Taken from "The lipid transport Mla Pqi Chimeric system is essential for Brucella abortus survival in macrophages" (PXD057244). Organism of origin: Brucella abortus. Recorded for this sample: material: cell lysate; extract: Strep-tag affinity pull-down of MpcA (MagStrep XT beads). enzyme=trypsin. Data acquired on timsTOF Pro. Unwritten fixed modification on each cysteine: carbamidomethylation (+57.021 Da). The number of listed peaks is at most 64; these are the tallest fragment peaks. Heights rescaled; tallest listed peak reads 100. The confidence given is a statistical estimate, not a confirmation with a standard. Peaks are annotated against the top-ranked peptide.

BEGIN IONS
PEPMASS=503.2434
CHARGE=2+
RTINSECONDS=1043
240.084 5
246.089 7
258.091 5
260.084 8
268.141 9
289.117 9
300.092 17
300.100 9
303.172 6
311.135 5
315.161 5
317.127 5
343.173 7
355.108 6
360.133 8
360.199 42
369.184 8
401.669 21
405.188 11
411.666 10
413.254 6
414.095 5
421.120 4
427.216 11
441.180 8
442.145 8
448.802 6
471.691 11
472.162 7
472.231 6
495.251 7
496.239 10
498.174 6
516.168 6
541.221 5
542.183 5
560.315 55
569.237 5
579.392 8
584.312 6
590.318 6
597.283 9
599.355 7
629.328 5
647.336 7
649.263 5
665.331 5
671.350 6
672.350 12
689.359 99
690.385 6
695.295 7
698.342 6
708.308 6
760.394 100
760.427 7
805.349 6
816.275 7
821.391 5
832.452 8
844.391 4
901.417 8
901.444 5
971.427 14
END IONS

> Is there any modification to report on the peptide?
The answer is no.

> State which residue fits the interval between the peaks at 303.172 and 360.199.
The peaks are 57.027 apart, matching glycine (G) with residue mass 57.021.

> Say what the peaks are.
b2 = 246.089 | b3-NH3 = 300.100 | y3 = 303.172 | b3 = 317.127 | y4-NH3 = 343.173 | y4 = 360.199 | b5-NH3 = 516.168 | y6 = 560.315 | y7-H2O = 671.350 | y7 = 689.359 | y8 = 760.394

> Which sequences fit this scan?
NMAESLGAGR (99%)